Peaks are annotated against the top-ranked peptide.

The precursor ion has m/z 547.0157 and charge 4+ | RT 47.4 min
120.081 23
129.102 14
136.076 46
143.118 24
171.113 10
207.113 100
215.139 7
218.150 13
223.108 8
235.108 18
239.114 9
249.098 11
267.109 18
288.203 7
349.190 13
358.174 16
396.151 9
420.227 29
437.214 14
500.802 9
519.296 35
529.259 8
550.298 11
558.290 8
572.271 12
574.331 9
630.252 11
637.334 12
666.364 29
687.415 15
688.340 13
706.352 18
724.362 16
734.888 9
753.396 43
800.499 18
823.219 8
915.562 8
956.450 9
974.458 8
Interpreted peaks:
- imm. F, 120.081
- a2, 207.113
- b2, 235.108
- internal-EHE, 396.151
- y5, 558.290
- b5, 630.252
Assignment: SFEHELDGDKIQEVTHTLS
Estimated confidence: 60%

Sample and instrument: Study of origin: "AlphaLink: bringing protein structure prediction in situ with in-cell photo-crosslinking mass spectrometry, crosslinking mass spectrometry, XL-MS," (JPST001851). The sample was prepared from Escherichia coli. Sample details: run type: fraction series; strain: K12; material: cells; treatment: photo-leucine labelling and in-cell UV crosslinking; dose: 0.75 mM photo-leucine; time: 22 h growth; medium: M9 minimal medium with 0.2% glucose; extract: membrane fraction, crosslinked peptides enriched by SCX and SEC; fraction: SCX20_SEC10. Protease used: trypsin. Run on Orbitrap Fusion Lumos.